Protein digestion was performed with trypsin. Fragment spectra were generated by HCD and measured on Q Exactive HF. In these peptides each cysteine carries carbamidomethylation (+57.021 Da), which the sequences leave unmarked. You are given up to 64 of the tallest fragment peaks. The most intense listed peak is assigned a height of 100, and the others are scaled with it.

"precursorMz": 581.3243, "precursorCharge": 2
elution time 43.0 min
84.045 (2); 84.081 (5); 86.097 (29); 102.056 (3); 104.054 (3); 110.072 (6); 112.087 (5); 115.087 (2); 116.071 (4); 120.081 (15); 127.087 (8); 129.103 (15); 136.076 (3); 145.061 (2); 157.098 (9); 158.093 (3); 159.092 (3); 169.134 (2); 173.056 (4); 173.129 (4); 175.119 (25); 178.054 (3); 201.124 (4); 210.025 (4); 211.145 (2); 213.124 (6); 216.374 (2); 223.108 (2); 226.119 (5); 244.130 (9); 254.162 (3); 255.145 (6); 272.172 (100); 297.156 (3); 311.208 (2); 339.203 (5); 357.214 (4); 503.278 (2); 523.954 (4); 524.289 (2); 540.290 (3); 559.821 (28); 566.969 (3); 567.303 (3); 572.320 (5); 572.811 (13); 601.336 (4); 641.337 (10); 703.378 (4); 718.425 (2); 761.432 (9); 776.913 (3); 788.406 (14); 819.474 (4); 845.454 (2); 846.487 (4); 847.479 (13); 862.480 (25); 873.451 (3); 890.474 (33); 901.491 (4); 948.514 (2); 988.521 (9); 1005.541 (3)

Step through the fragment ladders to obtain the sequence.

For the precursor at m/z 581.3243 in charge state 2+, the neutral mass is 1160.634 Da.

In the y series, reading runs from the C-terminus and begins at water plus a proton (19.018):
y1 175.119: +156.101 = R
y2 272.172: +97.053 = P
y ion 1005.541: +733.369 = an unread stretch
How far from the last y ion to MH+? 156.10 = perhaps R, or G + V (order unknown)

b ions in order from the N-terminus, measured from a proton (1.007):
b ion 157.098: +156.091 = perhaps R, or G + V (order unknown)
b ion 244.130: +87.032 = S
b ion 357.214: +113.084 = L/I
b ion 761.432: +404.218 = an unread stretch
b ion 890.474: +129.042 = E
Whole peptide (MH+, less water) minus the last b ion: 253.16 = perhaps P + R (order unknown)

Reading, N- to C-terminus: [156.091 Da]SL[404.218 Da]EPR (unresolved stretches are given as masses). L is written for L/I.

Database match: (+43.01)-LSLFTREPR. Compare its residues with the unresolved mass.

156.091 Da is (+43.01)-L, whose residues add up to 156.090.
404.218 Da is FTR, whose residues add up to 404.217.
The peptide's calculated mass is 1160.630 Da.

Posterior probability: 0.90
Assignments: 272.172 (y2), 890.474 (b7), 86.097 (imm(L/I)), 175.119 (y1), 862.480 (a7), 120.081 (imm(F)), 129.103 (a1), 788.406 (y6-NH3), 572.811 (prec-NH3(2+)), 641.337 (y5-NH3), 244.130 (b2), 988.521 (y8-NH3), 761.432 (b6), 157.098 (b1), 255.145 (y2-NH3), 572.320 (prec-H2O(2+)), 112.087 (imm(R-NH3)), 339.203 (b3-H2O), 226.119 (b2-H2O), 201.124 (int. SL), 173.129 (int. SL-CO), 901.491 (y7-NH3), 357.214 (b3), 254.162 (y2-H2O), 102.056 (imm(E)), 1005.541 (y8), 873.451 (b7-NH3), 540.290 (y4-NH3), 158.093 (y1-NH3), 84.045 (imm(E-H2O)), 503.278 (y8(2+))